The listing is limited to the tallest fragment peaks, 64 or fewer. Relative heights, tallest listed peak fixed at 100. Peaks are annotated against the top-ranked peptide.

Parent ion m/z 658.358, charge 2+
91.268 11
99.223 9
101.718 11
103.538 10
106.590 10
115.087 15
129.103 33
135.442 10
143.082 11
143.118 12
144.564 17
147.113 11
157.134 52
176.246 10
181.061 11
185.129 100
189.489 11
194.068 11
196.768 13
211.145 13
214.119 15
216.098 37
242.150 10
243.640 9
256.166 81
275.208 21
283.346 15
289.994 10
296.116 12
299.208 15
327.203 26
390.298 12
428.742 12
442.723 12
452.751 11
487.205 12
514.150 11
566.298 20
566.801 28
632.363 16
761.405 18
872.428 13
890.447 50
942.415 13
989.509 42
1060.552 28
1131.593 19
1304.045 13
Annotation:
147.11	y1
275.21	y2
632.36	y5
761.41	y6
890.45	y7
989.51	y8
1060.55	y9
1131.59	y10
566.30	y10^2+
185.13	b2
256.17	b3
327.20	b4
129.10	y1-H2O
157.13	a2
299.21	a4
115.09	int AA-CO
143.08	int AA
214.12	int AAA
242.15	int AAV
487.21	int VEEE
Shortlist: {"LAAAVEEEVEKK": "99%"}
Mods: none; Elemental formula: C57H98N14O21; Calculated monoisotopic mass: 1314.7031 Da; Matched intensity: 62%; Cleavages seen: 8 of 11

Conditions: Material from Dicentrarchus labrax was analysed. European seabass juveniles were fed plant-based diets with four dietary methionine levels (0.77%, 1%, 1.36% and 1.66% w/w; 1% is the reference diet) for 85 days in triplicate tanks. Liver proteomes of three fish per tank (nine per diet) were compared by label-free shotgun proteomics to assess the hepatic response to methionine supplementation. Sample details: material: liver; time: 85 days of feeding. Digestion enzyme: trypsin. Data were collected on Q Exactive.